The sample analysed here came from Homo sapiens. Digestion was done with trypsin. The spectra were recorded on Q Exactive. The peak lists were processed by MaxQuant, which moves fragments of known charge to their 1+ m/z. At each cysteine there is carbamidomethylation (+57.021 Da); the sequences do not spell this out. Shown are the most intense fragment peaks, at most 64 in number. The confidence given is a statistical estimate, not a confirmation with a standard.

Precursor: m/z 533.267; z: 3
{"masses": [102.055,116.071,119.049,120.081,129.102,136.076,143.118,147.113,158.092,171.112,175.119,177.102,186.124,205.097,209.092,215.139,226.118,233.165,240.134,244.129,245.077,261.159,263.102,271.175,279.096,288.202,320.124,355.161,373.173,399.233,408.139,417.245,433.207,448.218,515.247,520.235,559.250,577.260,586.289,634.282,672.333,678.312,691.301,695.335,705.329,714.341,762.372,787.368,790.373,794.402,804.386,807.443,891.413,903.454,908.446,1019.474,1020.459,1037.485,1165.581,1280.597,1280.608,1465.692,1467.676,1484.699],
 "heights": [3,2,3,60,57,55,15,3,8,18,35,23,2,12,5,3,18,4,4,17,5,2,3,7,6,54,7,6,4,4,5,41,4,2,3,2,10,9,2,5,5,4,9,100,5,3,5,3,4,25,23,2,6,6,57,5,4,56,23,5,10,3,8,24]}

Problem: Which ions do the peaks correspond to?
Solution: 102.06 (imm(E)), 120.08 (imm(F)), 136.08 (imm(Y)), 143.12 (a2), 158.09 (y1-NH3), 171.11 (b2), 175.12 (y1), 177.10 (int. GF-CO), 205.10 (int. GF), 244.13 (int. DK), 245.08 (int. DE), 263.10 (int. FD), 271.18 (y2-NH3), 279.10 (int. YD), 288.20 (y2), 320.12 (int. GFD), 355.16 (int. DKE-H2O), 373.17 (int. DKE), 399.23 (y3-H2O), 408.14 (int. YDE), 417.25 (y3), 433.21 (b4), 448.22 (int. GFDK), 515.25 (y4-NH3), 520.24 (int. FDKE), 672.33 (b6-H2O), 678.31 (y5-NH3), 695.34 (y5), 714.34 (y11^2), 787.37 (b7-NH3), 794.40 (y6), 804.39 (b7), 891.41 (y7-NH3), 903.45 (b8), 908.45 (y7), 1019.47 (y8-H2O), 1020.46 (y8-NH3), 1037.49 (y8), 1165.58 (y9), 1280.61 (y10), 1467.68 (y12-NH3), 1484.70 (y12)

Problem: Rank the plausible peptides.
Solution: LGFDKENVYDELR - confident, 99%

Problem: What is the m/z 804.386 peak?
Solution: The peak at m/z 804.386 is the ion b7, which here means the first 7 residues (LGFDKEN), charge 1+.

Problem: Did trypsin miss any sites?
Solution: 1 skipped, after K5.

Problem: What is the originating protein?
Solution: SWI/SNF-related matrix-associated actin-dependent regulator of chromatin subfamily A member 5 (SMARCA5, O60264), residues 962 to 974.

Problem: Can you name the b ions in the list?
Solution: b2, b4, b7 and b8.